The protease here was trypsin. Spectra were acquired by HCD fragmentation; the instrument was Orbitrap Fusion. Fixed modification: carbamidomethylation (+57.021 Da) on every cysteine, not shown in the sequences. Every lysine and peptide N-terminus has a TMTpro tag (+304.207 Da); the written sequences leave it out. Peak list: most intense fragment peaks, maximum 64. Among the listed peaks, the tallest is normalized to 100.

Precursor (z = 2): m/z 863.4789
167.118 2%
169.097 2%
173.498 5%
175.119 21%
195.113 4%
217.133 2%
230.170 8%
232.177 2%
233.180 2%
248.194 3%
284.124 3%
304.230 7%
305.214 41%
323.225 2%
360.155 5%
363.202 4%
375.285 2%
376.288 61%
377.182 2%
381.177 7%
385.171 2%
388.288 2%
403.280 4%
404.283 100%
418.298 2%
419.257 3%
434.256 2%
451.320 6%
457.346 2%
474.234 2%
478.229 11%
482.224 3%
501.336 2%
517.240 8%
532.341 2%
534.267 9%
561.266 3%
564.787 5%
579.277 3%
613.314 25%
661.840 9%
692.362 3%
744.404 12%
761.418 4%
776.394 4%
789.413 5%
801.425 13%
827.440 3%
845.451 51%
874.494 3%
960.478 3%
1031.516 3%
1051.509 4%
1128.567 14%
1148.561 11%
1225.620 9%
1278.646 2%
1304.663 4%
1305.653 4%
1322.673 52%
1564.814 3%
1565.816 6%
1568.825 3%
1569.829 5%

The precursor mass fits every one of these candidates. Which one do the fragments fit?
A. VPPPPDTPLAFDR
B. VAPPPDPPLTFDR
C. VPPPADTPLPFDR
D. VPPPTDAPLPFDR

The answer is C. For the b and y ions, the match counts are 10 for A, 6 for B, 14 for C and 12 for D.

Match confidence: firm
Matched peaks: 167.118 (int PP-CO) | 169.097 (int PA) | 175.119 (y1) | 195.113 (int PP) | 284.124 (int PAD) | 305.214 (tag ion) | 360.155 (int PFD) | 363.202 (int PPPA) | 376.288 (a1) | 381.177 (int PPAD) | 385.171 (int PADT) | 404.283 (b1) | 478.229 (int PPPAD) | 482.224 (int PPADT) | 501.336 (b2) | 517.240 (y4-NH3) | 534.267 (y4) | 564.787 (y10++) | 579.277 (int PPPADT) | 613.314 (y11++) | 661.840 (y12++) | 744.404 (y6) | 827.440 (y7-H2O) | 845.451 (y7) | 960.478 (y8) | 1031.516 (y9) | 1128.567 (y10) | 1225.620 (y11) | 1304.663 (y12-H2O) | 1305.653 (y12-NH3) | 1322.673 (y12)